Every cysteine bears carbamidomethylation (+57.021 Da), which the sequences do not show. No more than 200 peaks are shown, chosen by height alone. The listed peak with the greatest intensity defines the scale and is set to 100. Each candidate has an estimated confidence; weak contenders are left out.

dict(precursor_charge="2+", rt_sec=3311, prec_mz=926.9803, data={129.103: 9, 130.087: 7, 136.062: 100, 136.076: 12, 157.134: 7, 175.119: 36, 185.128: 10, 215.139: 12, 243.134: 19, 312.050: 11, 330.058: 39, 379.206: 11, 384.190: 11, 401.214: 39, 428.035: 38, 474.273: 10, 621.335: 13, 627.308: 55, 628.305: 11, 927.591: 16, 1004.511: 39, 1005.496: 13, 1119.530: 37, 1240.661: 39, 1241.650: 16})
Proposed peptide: IELAGHLDTYIPEPER
How sure: 90%
PTMs: none
Chemical formula: C83H129N21O27
Calculated mass: 1851.9367 Da
Error: +5.1 ppm
Explained intensity: 49%
Source protein: Elongation factor Tu (tufA, A6TEX7)
Residues: 190-205
Taxon: Klebsiella pneumoniae
Cleavage: one end was not made by the enzyme
Fragment ions: 627.308 y5+ | 1004.511 y8+ | 401.214 y3+ | 1119.530 y9+ | 175.119 y1+ | 243.134 b2+ | 621.335 b6+ | 215.139 a2+ | 136.076 immonium Y | 384.190 y3-NH3+ | 379.206 internal LAGH | 185.128 internal LA | 157.134 internal LA-CO

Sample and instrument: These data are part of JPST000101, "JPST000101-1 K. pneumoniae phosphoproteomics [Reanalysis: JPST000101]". Sample source (organism): Klebsiella pneumoniae. Experimental condition: extract: phosphopeptide enrichment. Digestion of the proteins employed trypsin. Spectra from TripleTOF 5600.